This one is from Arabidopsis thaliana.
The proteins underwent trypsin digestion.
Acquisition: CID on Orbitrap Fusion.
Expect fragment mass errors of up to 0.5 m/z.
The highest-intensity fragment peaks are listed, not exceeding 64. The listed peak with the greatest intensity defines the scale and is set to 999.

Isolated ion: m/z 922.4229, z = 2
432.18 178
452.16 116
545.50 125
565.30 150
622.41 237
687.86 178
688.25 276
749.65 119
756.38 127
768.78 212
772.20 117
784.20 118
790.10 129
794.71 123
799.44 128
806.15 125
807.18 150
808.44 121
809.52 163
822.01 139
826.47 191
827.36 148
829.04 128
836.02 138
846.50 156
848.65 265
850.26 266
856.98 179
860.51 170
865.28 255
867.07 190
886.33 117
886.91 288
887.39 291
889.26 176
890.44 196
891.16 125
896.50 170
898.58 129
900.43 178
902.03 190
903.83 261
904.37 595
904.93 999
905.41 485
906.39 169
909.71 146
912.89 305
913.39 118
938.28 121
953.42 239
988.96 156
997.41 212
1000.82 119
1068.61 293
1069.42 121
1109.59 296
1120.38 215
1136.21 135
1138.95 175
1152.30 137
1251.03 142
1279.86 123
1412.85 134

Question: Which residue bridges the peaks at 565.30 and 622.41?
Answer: Taking the difference yields 57.11, in agreement with glycine (G), residue mass 57.02.

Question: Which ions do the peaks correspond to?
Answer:
* 432.18 = y4
* 545.50 = y5
* 1109.59 = y10
* 1279.86 = y12
* 836.02 = y15^2
* 452.16 = b3
* 565.30 = b4
* 622.41 = b5
* 850.26 = b7
* 1068.61 = b9
* 1412.85 = b12
* 846.50 = y8-17
* 913.39 = precursor-18^2
* 1069.42 = b9 iso1

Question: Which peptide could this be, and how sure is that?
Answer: (+42.01)-MDYLGIDMSC(+57.02)AIGSLR
Match probability: 0.99

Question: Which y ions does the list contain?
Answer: y4, y5, y10, y12 and y15.

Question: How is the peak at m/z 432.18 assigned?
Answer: Peak m/z 432.18 -> y4: the last 4 residues (GSLR), charge 1+.